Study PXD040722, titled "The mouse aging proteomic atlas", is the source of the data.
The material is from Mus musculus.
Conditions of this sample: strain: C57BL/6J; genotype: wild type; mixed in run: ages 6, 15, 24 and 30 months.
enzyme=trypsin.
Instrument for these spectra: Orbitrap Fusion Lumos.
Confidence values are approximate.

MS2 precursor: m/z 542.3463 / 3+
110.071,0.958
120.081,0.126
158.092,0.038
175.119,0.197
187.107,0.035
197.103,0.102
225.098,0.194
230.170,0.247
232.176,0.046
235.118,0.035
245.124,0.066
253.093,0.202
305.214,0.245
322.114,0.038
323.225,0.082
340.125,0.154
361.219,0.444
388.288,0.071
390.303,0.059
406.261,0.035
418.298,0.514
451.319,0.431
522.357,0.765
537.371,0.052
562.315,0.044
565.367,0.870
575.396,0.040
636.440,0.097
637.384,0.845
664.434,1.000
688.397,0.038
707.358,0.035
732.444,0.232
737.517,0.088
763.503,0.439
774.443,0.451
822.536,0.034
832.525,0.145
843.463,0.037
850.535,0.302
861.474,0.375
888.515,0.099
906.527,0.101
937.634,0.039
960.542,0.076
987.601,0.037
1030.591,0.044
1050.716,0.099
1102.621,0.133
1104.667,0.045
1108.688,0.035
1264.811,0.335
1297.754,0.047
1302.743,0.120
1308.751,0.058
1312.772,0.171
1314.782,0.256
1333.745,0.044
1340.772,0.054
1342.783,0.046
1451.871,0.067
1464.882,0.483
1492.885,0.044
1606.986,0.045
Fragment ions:
175.119 → y1
361.219 → y3
688.397 → y6
888.515 → y8
737.517 → b1
937.634 → b3
1050.716 → b4
575.396 → b5(2+)
1264.811 → b6
158.092 → y1-17
245.124 → y2-17
305.214 → whole tag
What it could be:
- [+304.2071]-K[+304.2071]LSLVDVSR (prob. 90%)
Molecular formula: C60[13C]14H131N15[15N]4O20
Monoisotopic mass: 1624.0169 Da
Share of listed intensity explained: 14%
Bonds covered: 6 of 8
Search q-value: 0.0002
Protein match: SPRY domain-containing protein 4 (Spryd4, Q91WK1)
Residues: 161-169
Organism: Mus musculus
Measured neutral mass: 1624.017 Da